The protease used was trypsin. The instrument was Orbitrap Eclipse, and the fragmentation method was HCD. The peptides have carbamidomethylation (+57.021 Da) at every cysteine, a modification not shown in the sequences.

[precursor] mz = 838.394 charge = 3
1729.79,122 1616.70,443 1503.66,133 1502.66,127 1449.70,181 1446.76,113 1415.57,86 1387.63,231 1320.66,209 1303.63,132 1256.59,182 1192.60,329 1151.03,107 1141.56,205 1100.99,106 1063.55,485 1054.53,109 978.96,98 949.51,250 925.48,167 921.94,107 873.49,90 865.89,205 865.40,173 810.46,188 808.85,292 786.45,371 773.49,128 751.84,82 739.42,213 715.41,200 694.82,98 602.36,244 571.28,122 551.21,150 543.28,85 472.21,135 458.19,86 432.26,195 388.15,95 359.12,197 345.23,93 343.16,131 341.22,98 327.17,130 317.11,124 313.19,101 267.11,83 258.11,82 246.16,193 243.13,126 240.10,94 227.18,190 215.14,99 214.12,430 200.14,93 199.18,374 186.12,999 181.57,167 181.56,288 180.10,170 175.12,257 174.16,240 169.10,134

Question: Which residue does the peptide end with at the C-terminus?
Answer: Arginine, i.e. R.

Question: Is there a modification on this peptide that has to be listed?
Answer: Yes, the peptide bears acetylation on K18 and acetylation on K20.

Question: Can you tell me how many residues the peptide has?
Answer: Length: 21 residues.

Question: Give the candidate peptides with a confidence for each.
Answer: NVVDENLINDMDSEDAHK(+42.01)SK(+42.01)R [90%]

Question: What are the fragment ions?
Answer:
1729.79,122[y_14+] 1616.70,443[y_13+] 1503.66,133[y_12+ isotope] 1502.66,127[y_12+] 1449.70,181[?] 1446.76,113[?] 1415.57,86[?] 1387.63,231[y_11+] 1320.66,209[?] 1303.63,132[?] 1256.59,182[y_10+] 1192.60,329[?] 1151.03,107[?] 1141.56,205[y_9+] 1100.99,106[y_18++] 1063.55,485[?] 1054.53,109[y_8+] 978.96,98[y_16++] 949.51,250[?] 925.48,167[y_7+] 921.94,107[y_15++] 873.49,90[?] 865.89,205[y_14++ isotope] 865.40,173[y_14++] 810.46,188[y_6+] 808.85,292[y_13++] 786.45,371[?] 773.49,128[?] 751.84,82[y_12++] 739.42,213[y_5+] 715.41,200[?] 694.82,98[?] 602.36,244[y_4+] 571.28,122[y_9++] 551.21,150[?] 543.28,85[?] 472.21,135[internal-DENL] 458.19,86[internal-VDEN] 432.26,195[y_3+] 388.15,95[?] 359.12,197[internal-DEN] 345.23,93[y_2+] 343.16,131[internal-IND] 341.22,98[internal-NLI] 327.17,130[?] 317.11,124[?] 313.19,101[b_3+] 267.11,83[?] 258.11,82[?] 246.16,193[?] 243.13,126[?] 240.10,94[?] 227.18,190[internal-LI] 215.14,99[?] 214.12,430[b_2+] 200.14,93[?] 199.18,374[internal-LI-CO] 186.12,999[a_2+] 181.57,167[?] 181.56,288[?] 180.10,170[?] 175.12,257[y_1+] 174.16,240[?] 169.10,134[?]

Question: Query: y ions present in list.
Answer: y1, y2, y3, y4, y5, y6, y7, y8, y9, y10, y11, y12, y13, y14, y15, y16 and y18.

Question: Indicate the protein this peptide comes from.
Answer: ARS-binding factor 1 (ABF1, P14164), residues 606 to 626.

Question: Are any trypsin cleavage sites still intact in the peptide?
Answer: Count: 0.